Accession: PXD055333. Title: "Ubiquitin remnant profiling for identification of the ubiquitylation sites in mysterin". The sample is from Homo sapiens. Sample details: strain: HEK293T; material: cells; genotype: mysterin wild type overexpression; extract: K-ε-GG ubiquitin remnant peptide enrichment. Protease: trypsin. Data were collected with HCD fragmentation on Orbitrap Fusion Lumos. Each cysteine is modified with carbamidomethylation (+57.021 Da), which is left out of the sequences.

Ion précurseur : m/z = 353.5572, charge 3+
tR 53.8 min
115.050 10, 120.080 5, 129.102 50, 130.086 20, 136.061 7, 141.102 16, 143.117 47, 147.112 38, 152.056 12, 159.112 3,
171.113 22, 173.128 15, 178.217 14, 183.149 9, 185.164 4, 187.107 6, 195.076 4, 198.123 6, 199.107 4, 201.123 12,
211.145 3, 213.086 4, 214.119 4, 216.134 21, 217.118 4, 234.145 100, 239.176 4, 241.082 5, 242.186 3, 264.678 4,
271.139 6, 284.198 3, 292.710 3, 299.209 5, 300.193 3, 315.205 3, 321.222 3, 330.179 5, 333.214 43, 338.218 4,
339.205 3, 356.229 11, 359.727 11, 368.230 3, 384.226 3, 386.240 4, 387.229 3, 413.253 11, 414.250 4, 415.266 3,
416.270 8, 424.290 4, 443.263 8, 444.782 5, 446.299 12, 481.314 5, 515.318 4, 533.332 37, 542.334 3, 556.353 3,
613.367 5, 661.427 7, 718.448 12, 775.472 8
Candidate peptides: {"LGLK[+114.0429]SLVSK": "moderate", "LGIK[+114.0429]SLVSK": "very low"}
Leucine and isoleucine cannot be told apart here.
Ions assigned for the first candidate: 129.10 y_1-H2O, 130.09 y_1-NH3, 143.12 a_2, 147.11 y_1, 159.11 int VS-CO, 171.11 b_2, 173.13 int SL-CO, 187.11 int VS, 201.12 int SL, 216.13 y_2-H2O, 217.12 y_2-NH3, 234.15 y_2, 284.20 b_3, 300.19 int SLV, 315.21 y_3-H2O, 330.18 int K[+114.0429]S, 333.21 y_3, 356.23 int LK[+114.0429], 413.25 int GLK[+114.0429], 443.26 int LK[+114.0429]S, 444.78 y_7++, 446.30 y_4, 515.32 y_5-H2O, 533.33 y_5, 542.33 int K[+114.0429]SLV, 613.37 b_5, 775.47 y_6